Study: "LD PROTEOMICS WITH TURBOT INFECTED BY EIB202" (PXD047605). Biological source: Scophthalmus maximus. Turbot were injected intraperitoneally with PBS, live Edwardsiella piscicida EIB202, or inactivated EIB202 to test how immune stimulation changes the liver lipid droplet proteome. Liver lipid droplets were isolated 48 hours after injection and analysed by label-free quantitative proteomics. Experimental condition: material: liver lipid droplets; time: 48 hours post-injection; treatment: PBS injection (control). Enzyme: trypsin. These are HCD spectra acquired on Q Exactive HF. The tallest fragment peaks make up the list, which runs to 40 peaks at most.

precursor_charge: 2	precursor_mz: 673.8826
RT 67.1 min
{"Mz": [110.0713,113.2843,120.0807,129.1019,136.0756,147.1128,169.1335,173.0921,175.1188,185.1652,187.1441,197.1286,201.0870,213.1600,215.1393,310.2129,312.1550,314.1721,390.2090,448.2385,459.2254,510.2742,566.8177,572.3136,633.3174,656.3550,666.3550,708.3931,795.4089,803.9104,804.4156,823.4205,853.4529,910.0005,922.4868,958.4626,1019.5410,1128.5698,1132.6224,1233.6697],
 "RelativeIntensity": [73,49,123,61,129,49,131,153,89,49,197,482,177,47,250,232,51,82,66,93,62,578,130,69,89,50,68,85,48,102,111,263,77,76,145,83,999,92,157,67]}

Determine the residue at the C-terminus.
Lysine, written K.

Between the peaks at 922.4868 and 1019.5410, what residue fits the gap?
The distance between the peaks is 97.0542, which fits the residue mass of proline (P), 97.0528.

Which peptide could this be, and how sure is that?
1. ITLPVDFITAEK	99%

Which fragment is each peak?
imm(F) = 120.08, y1-H2O = 129.10, y1 = 147.11, internal TA = 173.09, a2 = 187.14, b2-H2O = 197.13, internal AE = 201.09, b2 = 215.14, b3-H2O = 310.21, internal PVD = 312.16, y4 = 448.24, internal PVDF = 459.23, y9 2+ = 510.27, y10 2+ = 566.82, y6 = 708.39, y7 = 823.42, y8 = 922.49, y9 = 1019.54, y10 = 1132.62, y11 = 1233.67

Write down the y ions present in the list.
y1, y4, y6, y7, y8, y9, y10 and y11.

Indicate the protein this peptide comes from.
Phosphoglycerate kinase (pgk1, A0A2U9B7V9), residues 280 to 291 (shared; other genes: 1).